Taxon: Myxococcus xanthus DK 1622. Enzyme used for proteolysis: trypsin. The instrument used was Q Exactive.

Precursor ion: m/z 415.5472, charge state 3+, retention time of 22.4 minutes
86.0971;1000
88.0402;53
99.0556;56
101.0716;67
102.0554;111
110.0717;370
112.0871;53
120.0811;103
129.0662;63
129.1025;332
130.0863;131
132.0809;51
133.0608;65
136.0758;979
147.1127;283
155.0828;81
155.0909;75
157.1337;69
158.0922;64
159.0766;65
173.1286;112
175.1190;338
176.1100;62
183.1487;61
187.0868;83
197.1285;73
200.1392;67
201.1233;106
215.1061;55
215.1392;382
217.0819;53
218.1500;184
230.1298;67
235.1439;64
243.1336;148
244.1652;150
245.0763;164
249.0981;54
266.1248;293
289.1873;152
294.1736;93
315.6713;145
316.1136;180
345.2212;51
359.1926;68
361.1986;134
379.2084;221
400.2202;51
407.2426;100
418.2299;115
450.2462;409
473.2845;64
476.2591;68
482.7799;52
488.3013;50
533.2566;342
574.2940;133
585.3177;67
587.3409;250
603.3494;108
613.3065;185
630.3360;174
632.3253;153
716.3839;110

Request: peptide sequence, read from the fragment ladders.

The precursor m/z of 415.5472 at charge 3+ translates to a neutral mass of 1243.620 Da.

y ions in order from the C-terminus, measured from water plus a proton (19.018):
y1 147.1127: +128.0949 = K
y2 218.1500: +71.0373 = A
y3 289.1873: +71.0373 = A
y4 418.2299: +129.0426 = E
y5 533.2566: +115.0267 = D
y6 632.3253: +99.0687 = V
The last y ion falls 612.30 short of MH+, which corresponds to a stretch that the mass alone does not identify

The b series goes from the N-terminus, and its starting value is a proton (1.007):
b2 266.1248: +265.1175 = tentatively H + Q, order unknown
b3 379.2084: +113.0836 = L/I
b4 450.2462: +71.0378 = A
b5 613.3065: +163.0603 = Y

Partial sequence: [265.1175 Da]LAYVDEAAK. I and L are not distinguished.

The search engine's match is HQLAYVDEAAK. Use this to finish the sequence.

265.1175: HQ, 265.117 by calculation
Calculated mass 1243.620 Da; observed 1243.620 Da.

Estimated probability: 0.99
Fragment assignments: 147.1127 = y1 | 218.1500 = y2 | 289.1873 = y3 | 418.2299 = y4 | 533.2566 = y5 | 632.3253 = y6 | 266.1248 = b2 | 379.2084 = b3 | 450.2462 = b4 | 613.3065 = b5 | 129.1025 = y1-H2O | 130.0863 = y1-NH3 | 200.1392 = y2-H2O | 201.1233 = y2-NH3 | 400.2202 = y4-H2O | 249.0981 = b2-NH3 | 361.1986 = b3-H2O | 585.3177 = a5 | 217.0819 = internal-DE-CO | 245.0763 = internal-DE | 316.1136 = internal-DEA | 86.0971 = imm L/I | 88.0402 = imm D | 101.0716 = imm Q | 102.0554 = imm E | 110.0717 = imm H | 136.0758 = imm Y